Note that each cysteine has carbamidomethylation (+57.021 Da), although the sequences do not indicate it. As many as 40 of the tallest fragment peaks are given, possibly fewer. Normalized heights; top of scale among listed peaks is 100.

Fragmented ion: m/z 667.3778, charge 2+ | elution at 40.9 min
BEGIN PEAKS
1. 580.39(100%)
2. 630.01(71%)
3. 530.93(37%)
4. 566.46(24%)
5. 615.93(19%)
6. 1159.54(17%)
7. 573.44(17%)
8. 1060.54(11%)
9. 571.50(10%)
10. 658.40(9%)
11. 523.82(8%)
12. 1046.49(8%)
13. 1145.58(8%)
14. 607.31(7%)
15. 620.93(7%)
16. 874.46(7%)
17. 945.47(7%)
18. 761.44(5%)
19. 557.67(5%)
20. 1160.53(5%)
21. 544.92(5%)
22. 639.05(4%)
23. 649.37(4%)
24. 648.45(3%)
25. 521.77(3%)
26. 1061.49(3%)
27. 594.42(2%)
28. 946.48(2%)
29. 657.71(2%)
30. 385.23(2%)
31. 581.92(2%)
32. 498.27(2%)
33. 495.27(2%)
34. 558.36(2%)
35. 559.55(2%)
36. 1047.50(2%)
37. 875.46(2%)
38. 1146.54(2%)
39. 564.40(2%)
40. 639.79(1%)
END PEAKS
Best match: VGIHTGPVLADVVG - 90%
Chemical formula: C60H100N16O18; Monoisotopic mass: 1332.7402 Da; Precursor error: +0.7 ppm; Share of listed intensity explained: 73%; Bonds covered: 6 of 13; Cleavage: one end was not made by the enzyme
Labelled peaks:
BEGIN PEAKS
1. 580.39(100%) = b12(2+) or y12-H2O(2+)
2. 630.01(71%) = b13(2+)
3. 530.93(37%) = b11(2+)
4. 566.46(24%) = ?
5. 615.93(19%) = ?
6. 1159.54(17%) = b12
7. 573.44(17%) = y6
8. 1060.54(11%) = b11
9. 571.50(10%) = b12-H2O(2+)
10. 658.40(9%) = precursor-H2O(2+)
11. 523.82(8%) = ?
12. 1046.49(8%) = y11-H2O
13. 1145.58(8%) = ?
14. 607.31(7%) = ?
15. 620.93(7%) = ?
16. 874.46(7%) = b9
17. 945.47(7%) = b10
18. 761.44(5%) = b8
19. 557.67(5%) = ?
20. 1160.53(5%) = b12+i
21. 544.92(5%) = ?
22. 639.05(4%) = ?
23. 649.37(4%) = ?
24. 648.45(3%) = ?
25. 521.77(3%) = ?
26. 1061.49(3%) = b11+i
27. 594.42(2%) = ?
28. 946.48(2%) = b10+i
29. 657.71(2%) = ?
30. 385.23(2%) = ?
31. 581.92(2%) = ?
32. 498.27(2%) = ?
33. 495.27(2%) = ?
34. 558.36(2%) = ?
35. 559.55(2%) = ?
36. 1047.50(2%) = y11-H2O+i
37. 875.46(2%) = b9+i
38. 1146.54(2%) = ?
39. 564.40(2%) = ?
40. 639.79(1%) = ?
END PEAKS

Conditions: Conditions of this sample: run type: standard; material: synthetic tryptic peptide pool. The spectra come from Orbitrap Fusion ETD, and fragmentation was by CID. Fragment masses are of low resolution, good to about 0.5 m/z. Source: synthetic peptides.